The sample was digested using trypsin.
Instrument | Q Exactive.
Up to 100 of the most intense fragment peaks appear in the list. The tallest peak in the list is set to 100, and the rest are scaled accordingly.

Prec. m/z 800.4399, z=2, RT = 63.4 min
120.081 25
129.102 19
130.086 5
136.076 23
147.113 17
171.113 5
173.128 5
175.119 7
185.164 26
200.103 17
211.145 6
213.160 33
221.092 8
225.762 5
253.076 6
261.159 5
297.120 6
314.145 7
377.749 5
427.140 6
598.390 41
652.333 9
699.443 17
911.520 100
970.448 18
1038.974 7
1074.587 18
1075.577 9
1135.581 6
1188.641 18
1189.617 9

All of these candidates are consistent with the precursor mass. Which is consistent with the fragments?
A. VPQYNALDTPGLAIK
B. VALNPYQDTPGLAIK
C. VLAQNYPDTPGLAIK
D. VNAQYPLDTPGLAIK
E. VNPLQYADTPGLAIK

C, i.e. VLAQNYPDTPGLAIK. Matches among the b and y ions: 3 for A, 4 for B, 7 for C, 3 for D and 3 for E.

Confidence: 99%
Peak identities: 129.102 (y1-H2O); 130.086 (y1-NH3); 136.076 (imm. Y); 147.113 (y1); 171.113 (int(GL)); 185.164 (a2); 200.103 (int(AQ)); 213.160 (b2); 314.145 (int(AQN)); 598.390 (y6); 699.443 (y7); 911.520 (y9); 1074.587 (y10); 1188.641 (y11)